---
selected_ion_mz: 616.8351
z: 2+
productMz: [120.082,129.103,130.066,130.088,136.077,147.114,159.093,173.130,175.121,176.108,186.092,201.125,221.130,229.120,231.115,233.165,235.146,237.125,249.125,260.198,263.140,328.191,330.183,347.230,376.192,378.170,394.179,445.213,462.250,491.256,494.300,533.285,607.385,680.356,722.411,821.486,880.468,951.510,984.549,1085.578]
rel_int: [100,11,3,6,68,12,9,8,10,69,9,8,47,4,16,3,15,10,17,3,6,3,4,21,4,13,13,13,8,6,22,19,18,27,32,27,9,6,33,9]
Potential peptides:
1) FTYVDIFSIK - 99%
Modifications: none; Mass error: +5.5 ppm; Intensity explained: 71%; Cleavages seen: 8 of 9; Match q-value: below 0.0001; Residues the ladder does not order: F1-T2
Fragment matches:
Imm-F: 120.08
Imm-Y: 136.08
a2: 221.13
y8: 984.55
y6: 722.41
y7: 821.49
y4: 494.30
y3: 347.23
y5: 607.39
b2: 249.13
b2-H2O: 231.12
int(YV-CO): 235.15
b3-H2O: 394.18
int(YVD): 378.17
y1: 147.11
y1-H2O: 129.10
int(SI-CO): 173.13
int(SI): 201.13
int(YVDI): 491.26
y1-NH3: 130.09
int(YV): 263.14
int(DIF): 376.19
int(DI): 229.12
y2: 260.20
int(VDI): 328.19

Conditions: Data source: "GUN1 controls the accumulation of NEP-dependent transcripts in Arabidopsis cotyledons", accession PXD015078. Sample: Arabidopsis thaliana. Experimental condition: strain: Col-0; genotype: wild type; material: seedlings (cotyledons); treatment: lincomycin; time: 6 days after sowing; extract: soluble protein fraction. Digested with trypsin. Spectrometer: Q Exactive.